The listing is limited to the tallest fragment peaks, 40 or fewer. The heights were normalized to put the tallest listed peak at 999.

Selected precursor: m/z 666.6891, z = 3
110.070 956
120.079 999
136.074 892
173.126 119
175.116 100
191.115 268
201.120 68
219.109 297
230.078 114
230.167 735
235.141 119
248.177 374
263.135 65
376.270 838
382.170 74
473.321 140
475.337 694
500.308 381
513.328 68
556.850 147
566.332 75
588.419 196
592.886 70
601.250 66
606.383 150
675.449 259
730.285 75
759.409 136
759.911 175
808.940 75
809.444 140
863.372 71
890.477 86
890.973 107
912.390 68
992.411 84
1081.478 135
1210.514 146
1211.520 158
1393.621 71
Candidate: FAYVAEREDELSLVK[TMT6plex] - 99%
Mass error: -10.9 ppm
Matched intensity: 69%
From protein: Cytoplasmic protein NCK2 (Nck2, O55033)
Protein's organism: Mus musculus
Precursor neutral mass: 1997.045 Da
Residues the ladder does not order: F1-A2, A5-D9
Assignments: 120.079 (immonium F); 136.074 (immonium Y); 376.270 (y(1)); 230.167 (intact tag); 475.337 (y(2)); 219.109 (b(2)); 191.115 (a(2)); 675.449 (y(4)); 588.419 (y(3)); 759.911 (y(11)^2 isotope); 1211.520 (b(10) isotope); 1210.514 (b(10)); 809.444 (y(12)^2 isotope); 759.409 (y(11)^2); 1081.478 (b(9)); 235.141 (internal YV-28); 173.126 (internal LS-28); 890.973 (y(13)^2 isotope); 890.477 (y(13)^2); 808.940 (y(12)^2); 382.170 (b(3)); 201.120 (internal LS); 263.135 (internal YV)

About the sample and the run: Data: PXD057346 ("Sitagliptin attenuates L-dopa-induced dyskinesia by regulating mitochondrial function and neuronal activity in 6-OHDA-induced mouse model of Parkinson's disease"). The sample comes from Mus musculus. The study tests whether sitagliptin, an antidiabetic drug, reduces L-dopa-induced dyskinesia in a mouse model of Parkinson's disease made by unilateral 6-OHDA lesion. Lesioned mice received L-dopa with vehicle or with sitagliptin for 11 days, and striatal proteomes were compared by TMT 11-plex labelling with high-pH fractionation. The sample: run type: fraction series; material: striatum; mixed conditions: vehicle + L-dopa and sitagliptin + L-dopa; fraction: fraction 09. Enzyme used for proteolysis: trypsin. Spectra were acquired by HCD fragmentation; the instrument was Orbitrap Exploris 240.